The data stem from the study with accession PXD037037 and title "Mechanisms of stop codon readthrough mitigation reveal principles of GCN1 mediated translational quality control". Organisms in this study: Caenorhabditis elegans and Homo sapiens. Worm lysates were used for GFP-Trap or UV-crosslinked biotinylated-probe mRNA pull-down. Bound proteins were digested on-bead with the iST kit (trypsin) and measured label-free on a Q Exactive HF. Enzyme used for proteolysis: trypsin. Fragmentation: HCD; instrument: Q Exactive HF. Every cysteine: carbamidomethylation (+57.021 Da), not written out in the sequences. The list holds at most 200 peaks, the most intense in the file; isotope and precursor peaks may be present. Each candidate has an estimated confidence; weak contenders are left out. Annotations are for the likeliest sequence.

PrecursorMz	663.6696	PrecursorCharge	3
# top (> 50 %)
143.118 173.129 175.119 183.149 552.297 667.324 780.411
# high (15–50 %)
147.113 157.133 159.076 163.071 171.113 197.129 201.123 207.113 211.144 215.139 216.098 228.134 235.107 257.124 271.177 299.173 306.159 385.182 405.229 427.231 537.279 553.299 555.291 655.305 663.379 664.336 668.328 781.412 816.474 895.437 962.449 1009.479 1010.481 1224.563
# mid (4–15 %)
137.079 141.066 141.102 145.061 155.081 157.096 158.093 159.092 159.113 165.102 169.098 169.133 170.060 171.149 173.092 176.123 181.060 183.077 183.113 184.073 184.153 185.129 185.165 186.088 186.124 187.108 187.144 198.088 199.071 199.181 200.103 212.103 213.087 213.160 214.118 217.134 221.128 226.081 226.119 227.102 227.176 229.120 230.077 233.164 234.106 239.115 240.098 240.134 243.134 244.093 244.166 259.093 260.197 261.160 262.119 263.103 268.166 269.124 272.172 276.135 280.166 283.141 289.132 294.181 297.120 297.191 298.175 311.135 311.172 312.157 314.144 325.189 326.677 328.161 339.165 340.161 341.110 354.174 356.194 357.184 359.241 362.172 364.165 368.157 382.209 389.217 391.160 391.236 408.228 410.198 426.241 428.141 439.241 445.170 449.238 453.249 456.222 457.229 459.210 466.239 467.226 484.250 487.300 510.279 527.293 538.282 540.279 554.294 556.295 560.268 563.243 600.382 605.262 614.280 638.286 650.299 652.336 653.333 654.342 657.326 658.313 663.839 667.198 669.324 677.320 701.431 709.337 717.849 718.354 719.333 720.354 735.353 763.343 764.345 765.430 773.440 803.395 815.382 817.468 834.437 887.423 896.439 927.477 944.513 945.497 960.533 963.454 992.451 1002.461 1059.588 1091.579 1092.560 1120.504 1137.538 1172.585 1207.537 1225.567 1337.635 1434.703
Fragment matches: y1 +R 175.119; y2 +M 306.159; y3 +V 405.229; y4 +F 552.297; y5 +D 667.324; y6 +I 780.411; y7 +D 895.437; y8 +N 1009.479; y9 +Q 1137.538; y10 +S 1224.563; y11 +L 1337.635; y12 +P 1434.703; y12^2 717.849; b2 +AV 171.113; b3 +G 228.134; b4 +A 299.173; b5 +Q 427.231; b6 +G 484.250; b7 +A 555.291; b8 +P 652.336; b9 +L 765.430; y1-17 158.093; y2-17 289.132; y5-17 650.299; y8-17 992.451; y9-17 1120.504; y9-18^2 560.268; y10-17 1207.537; y12-17^2 709.337; b5-17 410.198; b6-18 466.239; b6-17 467.226; b7-18 537.279; b10-18 834.437; a2 143.118; a4 271.177; a7 527.293; internal AP-28 141.102; internal VG 157.096; internal AP 169.098; internal LS-28 173.129; internal LS-18 183.113; internal PL-28 183.149; internal QG 186.088; internal SQ-18 198.088; internal AQ 200.103; internal LS 201.123; internal PL 211.144; internal SQ 216.098; internal GAP 226.119; internal DI 229.120; internal ND 230.077; internal GAQ 257.124; internal DF 263.103; internal PLS-18 280.166; internal PLS 298.175; internal GAQG 314.144; internal AQGA 328.161; internal VGAQ 356.194; internal DFV 362.172; internal SQND 445.170; internal PLSQN 540.279; internal PLSQND 655.305; y1 isotope 176.123; internal PL-28 isotope 184.153; b7-18 isotope 538.282; y4 isotope 553.299; b7 isotope 556.295; y5 isotope 668.328; y12^2 isotope 718.354; y6 isotope 781.412; y7 isotope 896.439; y8 isotope 1010.481; y10 isotope 1225.567
Ranking:
  AVGAQGAPLSQNDIDFVMR (near certain, 99%)
Chemical formula: C85H137N25O28S
Theoretical neutral mass: 1987.9786 Da
Share of listed intensity explained: 58%
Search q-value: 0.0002
Source protein: ShKT domain-containing protein (tyr-4, O01497)
Protein's organism: Caenorhabditis elegans
Order not fixed by the main ion series: A1-V2
Likely also present: FSFQDTIQAIR/2 at m/z 663.35, with b2 235.107; y3 359.241; y4 487.300; y5 600.382; y6 701.431; y8 944.513; y9 1091.579